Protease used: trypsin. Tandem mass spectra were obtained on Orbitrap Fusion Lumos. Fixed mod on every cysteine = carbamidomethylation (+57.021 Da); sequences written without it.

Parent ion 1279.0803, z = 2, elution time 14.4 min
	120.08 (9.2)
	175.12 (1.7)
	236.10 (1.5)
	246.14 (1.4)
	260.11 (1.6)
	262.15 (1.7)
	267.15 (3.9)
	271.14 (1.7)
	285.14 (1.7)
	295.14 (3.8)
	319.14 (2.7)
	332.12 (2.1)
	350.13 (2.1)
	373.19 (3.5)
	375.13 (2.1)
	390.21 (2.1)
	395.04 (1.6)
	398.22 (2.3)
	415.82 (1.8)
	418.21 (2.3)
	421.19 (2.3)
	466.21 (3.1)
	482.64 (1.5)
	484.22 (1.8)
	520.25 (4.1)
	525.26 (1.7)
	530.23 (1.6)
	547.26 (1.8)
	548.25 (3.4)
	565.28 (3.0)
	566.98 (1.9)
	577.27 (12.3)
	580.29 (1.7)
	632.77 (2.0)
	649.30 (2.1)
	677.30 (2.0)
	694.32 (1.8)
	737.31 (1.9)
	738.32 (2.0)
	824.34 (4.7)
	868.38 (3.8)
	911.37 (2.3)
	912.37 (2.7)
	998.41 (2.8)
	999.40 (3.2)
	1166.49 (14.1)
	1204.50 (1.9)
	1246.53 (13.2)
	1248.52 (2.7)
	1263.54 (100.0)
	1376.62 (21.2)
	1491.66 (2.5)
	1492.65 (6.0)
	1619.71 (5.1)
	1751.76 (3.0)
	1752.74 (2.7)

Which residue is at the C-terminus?
Arginine, R.

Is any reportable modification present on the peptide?
No, none.

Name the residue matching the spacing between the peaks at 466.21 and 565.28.
Between the peaks lies a gap of 99.07, matching valine (V), for which the residue mass is 99.07.

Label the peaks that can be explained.
175.12 [y1 +R], 262.15 [y2 +S], 577.27 [y5 +PSM], 737.31 [y6 +C], 824.34 [y7 +S], 911.37 [y8 +S], 998.41 [y9 +S], 1166.49 [y11 +PA], 1263.54 [y12 +P], 1376.62 [y13 +L], 1491.66 [y14 +D], 1619.71 [y15 +Q], 295.14 [b2 +FF], 466.21 [b4 +GN], 565.28 [b5 +V], 694.32 [b6 +E], 1246.53 [y12-NH3], 547.26 [b5-H2O], 548.25 [b5-NH3], 677.30 [b6-NH3], 267.15 [a2], 260.11 [int(MQ)], 271.14 [int(GNV)], 319.14 [int(FGN)], 373.19 [int(LMQ)], 375.13 [int(MQD)], 120.08 [imm. F], 912.37 [y8+i]

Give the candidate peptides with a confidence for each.
FFGNVELMQDLPPASSSCPSMSR, 99%

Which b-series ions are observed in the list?
b2, b4, b5 and b6.